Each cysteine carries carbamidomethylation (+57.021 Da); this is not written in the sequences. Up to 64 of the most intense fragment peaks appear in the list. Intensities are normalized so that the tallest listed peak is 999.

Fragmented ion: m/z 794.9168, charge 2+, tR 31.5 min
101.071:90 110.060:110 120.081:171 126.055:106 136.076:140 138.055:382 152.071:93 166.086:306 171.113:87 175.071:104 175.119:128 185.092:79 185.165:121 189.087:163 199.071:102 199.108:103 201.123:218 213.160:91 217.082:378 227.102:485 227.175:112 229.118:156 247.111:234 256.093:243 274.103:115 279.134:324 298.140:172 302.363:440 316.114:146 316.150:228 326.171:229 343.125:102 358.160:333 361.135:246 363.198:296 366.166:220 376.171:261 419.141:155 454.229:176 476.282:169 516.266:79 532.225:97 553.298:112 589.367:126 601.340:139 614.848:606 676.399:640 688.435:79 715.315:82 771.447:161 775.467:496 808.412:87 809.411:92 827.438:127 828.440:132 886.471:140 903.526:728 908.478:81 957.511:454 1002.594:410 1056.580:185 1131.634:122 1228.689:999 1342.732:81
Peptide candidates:
* DTGSPEVQVSLITSR 99%
Modifications: none
Formula: C66H113N19O26
Theoretical neutral mass: 1587.8104 Da
Matched intensity: 56%
Cleavages seen: 12 of 14
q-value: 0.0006
From protein: Small ribosomal subunit protein uS15 (rpsO, Q5ZRV7)
Protein positions: 21-35
Peak assignments: {"101.071": "immonium Q", "175.119": "y1", "185.092": "int SP", "189.087": "a2", "199.071": "b2-H2O", "199.108": "int PE-CO", "201.123": "int SL", "217.082": "b2", "227.102": "int PE", "227.175": "int LI", "229.118": "int EV", "256.093": "b3-H2O", "274.103": "b3", "326.171": "int PEV", "343.125": "b4-H2O", "361.135": "b4", "363.198": "y3", "454.229": "int PEVQ", "476.282": "y4", "553.298": "int PEVQV", "589.367": "y5", "614.848": "y11^2", "676.399": "y6", "775.467": "y7", "903.526": "y8", "1002.594": "y9", "1131.634": "y10", "1228.689": "y11"}

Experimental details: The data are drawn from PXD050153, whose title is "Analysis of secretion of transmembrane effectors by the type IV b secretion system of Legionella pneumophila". The sample analysed here came from Legionella pneumophila. Protease: trypsin. Setup: Q Exactive, HCD.